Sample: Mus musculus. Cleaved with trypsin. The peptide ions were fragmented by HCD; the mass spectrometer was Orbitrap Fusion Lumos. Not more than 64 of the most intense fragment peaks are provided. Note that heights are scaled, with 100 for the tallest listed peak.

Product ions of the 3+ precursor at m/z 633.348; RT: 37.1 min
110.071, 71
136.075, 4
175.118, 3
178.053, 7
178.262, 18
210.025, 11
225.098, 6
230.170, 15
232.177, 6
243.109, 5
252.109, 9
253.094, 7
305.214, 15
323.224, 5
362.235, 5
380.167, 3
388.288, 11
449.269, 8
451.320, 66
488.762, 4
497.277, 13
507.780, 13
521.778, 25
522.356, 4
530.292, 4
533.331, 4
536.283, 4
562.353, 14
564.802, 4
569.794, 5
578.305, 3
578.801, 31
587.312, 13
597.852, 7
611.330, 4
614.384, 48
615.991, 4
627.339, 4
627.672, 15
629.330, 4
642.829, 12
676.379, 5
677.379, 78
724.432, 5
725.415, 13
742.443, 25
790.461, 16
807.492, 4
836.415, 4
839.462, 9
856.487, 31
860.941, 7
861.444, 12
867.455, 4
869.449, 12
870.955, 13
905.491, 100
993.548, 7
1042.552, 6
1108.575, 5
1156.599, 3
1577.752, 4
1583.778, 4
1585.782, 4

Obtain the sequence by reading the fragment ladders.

The precursor ion (m/z 633.348, charge 3+) has a neutral mass of 1897.022 Da.

y ions: C-terminus first, starting mass water plus a proton (19.018):
y1 451.320: +432.302 = K(+304.21)
y2 614.384: +163.064 = Y
y3 742.443: +128.059 = Q
y4 856.487: +114.044 = N
y5 993.548: +137.061 = H
y6 1108.575: +115.027 = D
Delta (MH+ - last y): 789.45 = a gap, left open

b ladder (N-terminus first), start = proton (1.007):
b1 362.235: +361.228 = G with the terminal +304.21
b2 449.269: +87.034 = S
b3 562.353: +113.084 = L/I
b4 677.379: +115.026 = D
b5 790.461: +113.082 = L/I
b6 905.491: +115.030 = D
b7 1042.552: +137.061 = H
b8 1156.599: +114.047 = N
Subtract the last b ion from the whole peptide (MH+, less water): 723.42 = a gap, left open

So the match is [TMTpro]-GSLDIDHNQYK[TMTpro], and its mass works out to 1897.019 Da. Note that the steps do not separate L from I.

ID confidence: 99%
Fragment assignments: b6+ = 905.491 | b4+ = 677.379 | imm. H = 110.071 | y1+ = 451.320 | y2+ = 614.384 | b8++ = 578.801 | y4+ = 856.487 | y3+ = 742.443 | b7++ = 521.778 | b5+ = 790.461 | prec-NH3+++ = 627.672 | whole tag = 305.214 | b3+ = 562.353 | y3-NH3+ = 725.415 | y5++ = 497.277 | b9++ = 642.829 | HN internal = 252.109 | y4-NH3+ = 839.462 | b2+ = 449.269 | DH internal = 253.094 | y5+ = 993.548 | DH-CO internal = 225.098 | b7+ = 1042.552 | b8-H2O++ = 569.794 | NQ internal = 243.109 | b1+ = 362.235 | y3-H2O+ = 724.432 | y6+ = 1108.575 | y7++ = 611.330 | imm. Y = 136.075 | prec-H2O+++ = 627.339 | y5-NH3++ = 488.762 | HNQ internal = 380.167 | b8+ = 1156.599